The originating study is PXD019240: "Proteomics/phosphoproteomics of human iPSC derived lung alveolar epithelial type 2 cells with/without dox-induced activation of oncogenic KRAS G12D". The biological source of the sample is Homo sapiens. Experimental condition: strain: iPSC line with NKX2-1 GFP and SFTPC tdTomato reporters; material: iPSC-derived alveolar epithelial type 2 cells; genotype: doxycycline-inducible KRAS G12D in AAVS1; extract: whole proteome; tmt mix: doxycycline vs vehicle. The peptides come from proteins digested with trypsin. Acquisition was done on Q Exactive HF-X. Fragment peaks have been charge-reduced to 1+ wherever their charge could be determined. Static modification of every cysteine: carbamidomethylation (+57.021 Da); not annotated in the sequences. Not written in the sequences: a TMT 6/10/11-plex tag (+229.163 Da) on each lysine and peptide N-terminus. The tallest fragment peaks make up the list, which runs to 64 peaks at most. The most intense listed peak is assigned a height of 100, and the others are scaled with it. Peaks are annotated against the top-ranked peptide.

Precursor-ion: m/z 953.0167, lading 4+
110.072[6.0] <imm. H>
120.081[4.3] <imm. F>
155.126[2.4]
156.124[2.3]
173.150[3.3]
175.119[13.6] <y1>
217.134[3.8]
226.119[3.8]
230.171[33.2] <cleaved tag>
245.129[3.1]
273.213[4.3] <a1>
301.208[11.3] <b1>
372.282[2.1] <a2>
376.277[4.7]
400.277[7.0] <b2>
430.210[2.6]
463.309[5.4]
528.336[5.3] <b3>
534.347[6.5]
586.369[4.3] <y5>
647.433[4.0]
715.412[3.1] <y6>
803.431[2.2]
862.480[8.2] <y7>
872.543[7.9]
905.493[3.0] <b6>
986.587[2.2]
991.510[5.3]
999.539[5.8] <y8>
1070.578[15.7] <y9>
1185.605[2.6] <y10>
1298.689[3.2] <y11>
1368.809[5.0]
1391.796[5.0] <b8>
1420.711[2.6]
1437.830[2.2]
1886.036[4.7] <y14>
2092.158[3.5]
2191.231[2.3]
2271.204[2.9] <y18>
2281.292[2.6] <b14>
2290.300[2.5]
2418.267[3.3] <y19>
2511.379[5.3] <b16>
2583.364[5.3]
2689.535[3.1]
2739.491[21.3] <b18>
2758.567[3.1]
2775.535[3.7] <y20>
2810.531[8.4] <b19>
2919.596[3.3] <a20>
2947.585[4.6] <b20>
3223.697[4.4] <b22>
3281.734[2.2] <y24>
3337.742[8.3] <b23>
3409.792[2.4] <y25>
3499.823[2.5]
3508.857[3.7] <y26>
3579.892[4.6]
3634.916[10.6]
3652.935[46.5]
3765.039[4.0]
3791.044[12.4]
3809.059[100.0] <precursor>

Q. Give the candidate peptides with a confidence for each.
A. AVQFTEEKFGQAEKTELDAHFENLLAR
Certainty: firm

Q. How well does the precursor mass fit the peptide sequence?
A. Theoretical m/z 953.0174; mass error -0.7 ppm.

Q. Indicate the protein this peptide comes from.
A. Endophilin-B2 (SH3GLB2, Q9NR46), residues 19 to 45.

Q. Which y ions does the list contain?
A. y1, y5, y6, y7, y8, y9, y10, y11, y14, y18, y19, y20, y24, y25 and y26.

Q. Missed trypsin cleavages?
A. Yes, 2: after K8 and K14.